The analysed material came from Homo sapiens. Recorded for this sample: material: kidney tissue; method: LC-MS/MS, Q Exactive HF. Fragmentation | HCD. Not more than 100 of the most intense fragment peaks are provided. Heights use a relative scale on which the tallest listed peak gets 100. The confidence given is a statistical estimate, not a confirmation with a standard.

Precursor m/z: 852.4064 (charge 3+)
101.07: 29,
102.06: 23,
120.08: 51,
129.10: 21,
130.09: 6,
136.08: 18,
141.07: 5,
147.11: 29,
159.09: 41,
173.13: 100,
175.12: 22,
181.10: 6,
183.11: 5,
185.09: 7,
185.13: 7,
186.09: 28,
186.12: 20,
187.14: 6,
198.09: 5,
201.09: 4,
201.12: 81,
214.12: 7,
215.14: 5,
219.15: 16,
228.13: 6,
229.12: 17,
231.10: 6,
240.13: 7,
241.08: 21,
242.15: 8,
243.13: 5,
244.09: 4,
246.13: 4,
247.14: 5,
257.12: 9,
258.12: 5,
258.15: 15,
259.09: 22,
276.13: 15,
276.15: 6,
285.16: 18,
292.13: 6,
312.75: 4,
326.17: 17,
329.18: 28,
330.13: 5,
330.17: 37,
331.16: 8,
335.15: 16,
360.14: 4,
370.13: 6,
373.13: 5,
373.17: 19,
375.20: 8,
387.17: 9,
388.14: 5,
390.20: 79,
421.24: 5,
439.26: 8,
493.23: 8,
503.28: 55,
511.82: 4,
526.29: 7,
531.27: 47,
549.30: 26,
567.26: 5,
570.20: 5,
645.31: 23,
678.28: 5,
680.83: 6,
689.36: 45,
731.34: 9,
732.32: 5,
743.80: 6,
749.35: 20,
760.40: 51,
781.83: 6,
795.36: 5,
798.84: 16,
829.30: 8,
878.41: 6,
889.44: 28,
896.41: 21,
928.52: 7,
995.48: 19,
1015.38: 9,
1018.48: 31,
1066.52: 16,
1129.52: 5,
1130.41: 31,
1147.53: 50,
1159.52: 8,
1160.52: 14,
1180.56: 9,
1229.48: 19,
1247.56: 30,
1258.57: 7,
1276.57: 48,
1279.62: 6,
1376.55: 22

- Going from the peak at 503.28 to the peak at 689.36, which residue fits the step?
  The match is tryptophan (W): gap 186.08, residue mass 186.08.

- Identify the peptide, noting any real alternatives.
  SLEYQQFVANVEEEEAWINEK 99%

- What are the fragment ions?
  {"147.11": "y1", "276.15": "y2", "390.20": "y3", "503.28": "y4", "689.36": "y5", "760.40": "y6", "889.44": "y7", "1018.48": "y8", "1147.53": "y9", "1276.57": "y10", "201.12": "b2", "330.17": "b3", "493.23": "b4", "749.35": "b6", "896.41": "b7", "995.48": "b8", "1066.52": "b9", "1180.56": "b10", "1279.62": "b11", "129.10": "y1-H2O", "130.09": "y1-NH3", "258.15": "y2-H2O", "373.17": "y3-NH3", "1129.52": "y9-H2O", "1258.57": "y10-H2O", "183.11": "b2-H2O", "731.34": "b6-H2O", "732.32": "b6-NH3", "878.41": "b7-H2O", "173.13": "a2", "186.09": "internal AN", "186.12": "internal NV-CO", "201.09": "internal EA", "214.12": "internal NV", "215.14": "internal LE-CO", "219.15": "internal FV-CO", "228.13": "internal IN", "229.12": "internal VE", "231.10": "internal EE-CO", "241.08": "internal EE-H2O", "243.13": "internal LE", "244.09": "internal NE", "247.14": "internal FV", "257.12": "internal QQ", "258.12": "internal AW", "259.09": "internal EE", "276.13": "internal QF", "285.16": "internal VAN", "292.13": "internal YQ", "330.13": "internal EEA", "370.13": "internal EEE-H2O", "375.20": "internal QFV", "387.17": "internal EAW", "388.14": "internal EEE", "567.26": "internal YQQF", "101.07": "immonium Q", "102.06": "immonium E", "120.08": "immonium F", "136.08": "immonium Y", "159.09": "immonium W"}

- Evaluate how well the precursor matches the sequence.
  The deviation from the calculated m/z of 852.4027 is +4.3 ppm.